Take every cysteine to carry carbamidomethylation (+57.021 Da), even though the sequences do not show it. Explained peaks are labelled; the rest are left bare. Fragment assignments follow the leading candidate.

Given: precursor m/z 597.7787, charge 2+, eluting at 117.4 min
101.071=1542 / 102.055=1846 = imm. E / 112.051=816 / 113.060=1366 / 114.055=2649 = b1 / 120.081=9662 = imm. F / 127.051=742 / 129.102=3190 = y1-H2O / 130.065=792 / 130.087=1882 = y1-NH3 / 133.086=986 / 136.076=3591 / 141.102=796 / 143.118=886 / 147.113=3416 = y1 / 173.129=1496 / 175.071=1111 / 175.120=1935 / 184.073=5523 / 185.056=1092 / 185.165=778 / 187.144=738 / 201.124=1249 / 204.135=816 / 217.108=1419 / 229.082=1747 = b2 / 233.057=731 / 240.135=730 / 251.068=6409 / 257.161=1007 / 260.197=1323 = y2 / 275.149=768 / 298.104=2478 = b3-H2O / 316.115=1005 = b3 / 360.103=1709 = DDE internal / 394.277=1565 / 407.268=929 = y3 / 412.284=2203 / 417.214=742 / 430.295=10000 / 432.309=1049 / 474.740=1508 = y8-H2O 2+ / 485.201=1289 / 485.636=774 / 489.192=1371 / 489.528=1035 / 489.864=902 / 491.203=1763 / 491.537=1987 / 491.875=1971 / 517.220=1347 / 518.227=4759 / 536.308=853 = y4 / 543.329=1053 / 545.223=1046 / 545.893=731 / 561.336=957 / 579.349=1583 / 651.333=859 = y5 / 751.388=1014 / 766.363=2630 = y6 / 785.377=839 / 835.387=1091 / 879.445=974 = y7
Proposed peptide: [Acetyl]-ADSLDDEFLK - 99%
PTMs: acetylation on the N-terminus
Monoisotopic mass: 1193.5452 Da
Mass error: -2.0 ppm
Intensity explained: 33%
Cleavages seen: 9 of 9
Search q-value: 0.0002
Protein's organism: Chlorella vulgaris

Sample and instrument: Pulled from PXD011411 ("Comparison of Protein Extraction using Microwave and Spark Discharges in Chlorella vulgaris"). The sample originates from Chlorella vulgaris. Conditions of this sample: material: whole cells; treatment: spark discharge; extract: pellet; time: directly processed. Protease used: trypsin. Instrument and fragmentation method: Q Exactive, HCD.